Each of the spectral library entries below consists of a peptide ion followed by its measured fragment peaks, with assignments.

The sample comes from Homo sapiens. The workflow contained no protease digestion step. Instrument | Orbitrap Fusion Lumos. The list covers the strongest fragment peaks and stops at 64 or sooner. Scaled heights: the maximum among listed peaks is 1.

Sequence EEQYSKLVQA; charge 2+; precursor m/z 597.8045
101.07 = 0.33 imm. Q
102.06 = 0.06 a1
129.07 = 0.06
129.10 = 0.14
136.08 = 0.09 imm. Y
178.15 = 0.06
182.08 = 0.06
185.17 = 0.06
195.08 = 0.08
200.10 = 0.52 y2-H2O
201.09 = 0.56 y2-NH3
213.09 = 0.15
218.11 = 0.47 y2
228.14 = 0.12 internal VQ
231.10 = 0.32 a2
241.08 = 0.44 b2-H2O
258.11 = 0.12 internal EQ
259.09 = 0.22 b2
317.18 = 0.08 y3
341.15 = 0.07
369.14 = 0.81 b3-H2O
379.20 = 0.08 internal YSK
387.15 = 0.24 b3
428.29 = 0.13 internal SKLV
492.28 = 0.11 internal YSKL
504.21 = 0.09
532.21 = 0.20 b4-H2O
539.32 = 0.06
550.22 = 0.09 b4
556.35 = 0.16
558.36 = 0.19 y5
591.35 = 0.26
601.23 = 0.07
603.32 = 0.11
619.24 = 0.24 b5-H2O
628.37 = 0.15 y6-NH3
637.25 = 0.06 b5
645.40 = 0.65 y6
702.38 = 0.23
719.41 = 0.44
731.37 = 0.06
747.33 = 0.19 b6-H2O
765.34 = 0.08 b6
791.43 = 0.14 y7-NH3
808.46 = 0.87 y7
829.46 = 0.08
830.44 = 0.14
842.41 = 0.17
843.40 = 0.10
847.47 = 0.14
860.42 = 1.00 b7-H2O
878.43 = 0.54 b7
901.48 = 0.13
902.47 = 0.06
918.51 = 0.47 y8-H2O
919.49 = 0.30 y8-NH3
931.49 = 0.10
936.52 = 0.48 y8
941.48 = 0.10
942.46 = 0.12
949.50 = 0.07 a8
959.49 = 0.92 b8-H2O
977.50 = 0.69 b8
1087.54 = 0.07 b9-H2O
Estimated probability: 99%